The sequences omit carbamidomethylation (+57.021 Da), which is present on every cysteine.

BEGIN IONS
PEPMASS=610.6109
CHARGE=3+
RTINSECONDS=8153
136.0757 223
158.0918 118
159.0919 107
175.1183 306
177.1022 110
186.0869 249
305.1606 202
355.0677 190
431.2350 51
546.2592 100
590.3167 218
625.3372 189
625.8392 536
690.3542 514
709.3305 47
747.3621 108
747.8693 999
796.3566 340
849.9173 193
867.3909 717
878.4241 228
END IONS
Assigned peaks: y1 +R 175.1183; y3 +QQ 431.2350; y4 +D 546.2592; y5 +Y 709.3305; y6 +S 796.3566; y7 +A 867.3909; b2 +NA 186.0869; a2 158.0918; imm(Y) 136.0757; imm(W) 159.0919
Ranking:
1) NAWSGYNAVASYDQQR - high
Mods: none | Chemical formula: C79H112N24O27 | Calculated mass: 1828.8129 Da | Error: -1.1 ppm | Matched intensity: 39% | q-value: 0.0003 | Species: Pseudomonas putida | Observed mass: 1828.811 Da

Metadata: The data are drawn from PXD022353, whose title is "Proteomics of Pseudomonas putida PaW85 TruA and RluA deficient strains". The sample comes from Pseudomonas putida KT2440. The sample: strain: PaW85 (KT2440 isogenic); material: whole cells; genotype: wild type; medium: M9 glucose + casamino acids; time: mid-log phase. Proteolysis: trypsin. Source instrument: LTQ Orbitrap XL.